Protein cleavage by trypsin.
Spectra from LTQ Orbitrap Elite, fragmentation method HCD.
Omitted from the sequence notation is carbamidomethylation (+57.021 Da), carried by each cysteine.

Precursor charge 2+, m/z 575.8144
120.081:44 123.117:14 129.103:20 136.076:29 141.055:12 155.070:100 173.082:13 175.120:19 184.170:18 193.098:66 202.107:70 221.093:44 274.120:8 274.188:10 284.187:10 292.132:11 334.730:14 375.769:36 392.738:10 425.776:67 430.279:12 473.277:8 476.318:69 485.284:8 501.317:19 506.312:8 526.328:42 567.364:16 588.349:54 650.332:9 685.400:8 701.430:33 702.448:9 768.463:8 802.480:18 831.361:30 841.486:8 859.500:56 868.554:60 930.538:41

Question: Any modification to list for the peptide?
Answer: Nope.

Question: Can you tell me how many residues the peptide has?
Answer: Residues: 12.

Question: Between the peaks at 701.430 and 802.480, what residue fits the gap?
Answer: The residue matching the gap of 101.050 is threonine (T), residue mass 101.048.

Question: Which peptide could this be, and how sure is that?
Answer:
  GYAGTLSAGVVR - 99%

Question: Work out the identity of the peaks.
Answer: y1 175.120, y2 274.188, y4 430.279, y5 501.317, y6 588.349, y7 701.430, y8 802.480, y9 859.500, y10 930.538, b2 221.093, b3 292.132, y8-H2O++ 392.738, y9-H2O 841.486, b3-H2O 274.120, a2 193.098, imm Y 136.076

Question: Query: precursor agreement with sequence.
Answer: Error 0.0 ppm vs. calculated m/z 575.8144.

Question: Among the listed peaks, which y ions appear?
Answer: y1, y2, y4, y5, y6, y7, y8, y9 and y10.

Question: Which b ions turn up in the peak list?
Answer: b2 and b3.

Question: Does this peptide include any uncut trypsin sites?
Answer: Missed sites: 0.